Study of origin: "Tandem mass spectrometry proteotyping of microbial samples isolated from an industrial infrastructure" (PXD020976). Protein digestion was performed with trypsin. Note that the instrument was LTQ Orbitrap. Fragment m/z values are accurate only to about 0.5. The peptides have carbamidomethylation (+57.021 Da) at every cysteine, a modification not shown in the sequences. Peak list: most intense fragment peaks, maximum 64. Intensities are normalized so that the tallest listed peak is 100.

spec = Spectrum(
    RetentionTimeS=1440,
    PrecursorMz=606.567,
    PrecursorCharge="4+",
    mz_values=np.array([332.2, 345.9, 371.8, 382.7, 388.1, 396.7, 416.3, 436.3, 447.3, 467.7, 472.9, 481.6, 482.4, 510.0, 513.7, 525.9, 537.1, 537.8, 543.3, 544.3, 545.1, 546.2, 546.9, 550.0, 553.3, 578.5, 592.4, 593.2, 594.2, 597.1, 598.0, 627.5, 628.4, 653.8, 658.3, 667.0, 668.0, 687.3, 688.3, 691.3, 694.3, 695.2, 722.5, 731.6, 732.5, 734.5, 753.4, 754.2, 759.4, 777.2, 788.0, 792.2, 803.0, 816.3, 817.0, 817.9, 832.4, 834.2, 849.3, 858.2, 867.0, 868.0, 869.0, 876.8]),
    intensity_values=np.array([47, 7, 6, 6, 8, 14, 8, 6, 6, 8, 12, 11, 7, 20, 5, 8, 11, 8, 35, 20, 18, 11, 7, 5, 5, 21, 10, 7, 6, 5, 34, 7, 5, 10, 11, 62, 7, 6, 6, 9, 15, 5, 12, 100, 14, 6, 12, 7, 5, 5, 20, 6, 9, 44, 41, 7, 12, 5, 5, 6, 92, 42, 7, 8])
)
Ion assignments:
447.3: b4
510.0: y9(2+)
543.3: y5
578.5: y15(3+)
667.0: y11(2+)
691.3: b6
694.3: b12-H2O(2+)
722.5: y12-H2O(2+)
731.6: y12(2+)
788.0: y13(2+)
816.3: y14(2+)
832.4: b8-NH3 or b14-H2O(2+)
849.3: b8
867.0: y15(2+)
Candidates:
1) FGKNPFTGLEQWFEAKPATVR | firm
Molecular formula: C114H167N29O30
Backbone bonds with an ion: 8 of 20
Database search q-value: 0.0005
Observed mass: 2422.239 Da